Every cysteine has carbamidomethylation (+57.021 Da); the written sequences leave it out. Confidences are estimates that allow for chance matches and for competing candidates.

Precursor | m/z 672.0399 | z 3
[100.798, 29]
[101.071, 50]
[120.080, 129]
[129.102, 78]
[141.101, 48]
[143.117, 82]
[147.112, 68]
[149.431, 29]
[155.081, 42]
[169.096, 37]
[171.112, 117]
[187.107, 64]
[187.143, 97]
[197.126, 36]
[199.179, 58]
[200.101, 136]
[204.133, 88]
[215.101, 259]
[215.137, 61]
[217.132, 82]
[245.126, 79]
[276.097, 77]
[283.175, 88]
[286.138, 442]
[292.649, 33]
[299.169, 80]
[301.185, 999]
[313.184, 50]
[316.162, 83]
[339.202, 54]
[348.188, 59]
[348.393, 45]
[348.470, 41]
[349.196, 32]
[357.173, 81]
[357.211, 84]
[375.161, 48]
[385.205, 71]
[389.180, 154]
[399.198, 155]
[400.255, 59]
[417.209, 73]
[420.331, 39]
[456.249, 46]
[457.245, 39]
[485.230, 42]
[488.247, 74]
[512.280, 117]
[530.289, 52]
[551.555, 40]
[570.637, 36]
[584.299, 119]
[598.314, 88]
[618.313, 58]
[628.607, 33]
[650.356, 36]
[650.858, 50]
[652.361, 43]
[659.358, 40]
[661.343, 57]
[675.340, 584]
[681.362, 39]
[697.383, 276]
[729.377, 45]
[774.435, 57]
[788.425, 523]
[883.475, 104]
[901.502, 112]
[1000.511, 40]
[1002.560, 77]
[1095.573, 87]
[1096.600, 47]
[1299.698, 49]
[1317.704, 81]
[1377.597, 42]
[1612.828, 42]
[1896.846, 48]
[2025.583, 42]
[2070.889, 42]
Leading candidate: VDAVAQLPFATIIGW[+31.9898]VPGK
Conf.: very likely
Also possible: none found
Mods: dioxidation on W15; Calculated mass: 2013.0935 Da; Precursor error: +2.2 ppm; Share of listed intensity explained: 78%; Bonds covered: 14 of 18; Measured neutral mass: 2013.098 Da; Order not shown by the fragments: V1-D2, A5-Q6, P8-A10
Assigned peaks: {"y_3": 301.19, "y_6": 675.34, "y_7": 788.43, "b_3": 286.14, "b_7": 697.38, "b_2": 215.10, "internal IGW[+31.9898]": 389.18, "internal AQ": 200.10, "immonium F": 120.08, "b_6": 584.30, "internal AV": 171.11, "y_8": 901.50, "internal TI-CO": 187.14, "y_2": 204.13, "y_3-H2O": 283.18, "b_11-H2O": 1095.57, "a_4": 357.21, "internal PFA": 316.16, "internal PF-CO": 217.13, "internal AV-CO": 143.12, "internal DAVA": 357.17, "y_12": 1317.70, "internal VAQ": 299.17, "internal PF": 245.13, "y_1-H2O": 129.10, "y_9": 1002.56, "internal GW[+31.9898]": 276.10, "internal IGW[+31.9898]V": 488.25, "internal PFAT": 417.21, "b_4": 385.21, "y_1": 147.11, "a_2": 187.11, "internal TI": 215.14, "y_4": 400.26, "y_5": 618.31, "internal QLP": 339.20, "internal PFATI": 530.29, "immonium Q": 101.07, "y_12-H2O++ 13C": 650.86, "internal AQL": 313.18, "y_12-H2O": 1299.70, "internal GW[+31.9898]V": 375.16, "internal PG": 155.08, "y_12++": 659.36, "y_12-H2O++": 650.36, "internal VP": 197.13}

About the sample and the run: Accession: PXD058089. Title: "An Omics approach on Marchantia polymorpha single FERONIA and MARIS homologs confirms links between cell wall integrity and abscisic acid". This one is from Marchantia polymorpha. Experimental condition: run type: fraction series; material: thallus with rhizoids; pooled conditions: Tak-1, Tak-2, Mpfer-1, Mpmri-1; extract: strong cation exchange fractionation; fraction: SCX fraction 7. The digestion used trypsin. Instrument = Q Exactive Plus; fragmentation = HCD.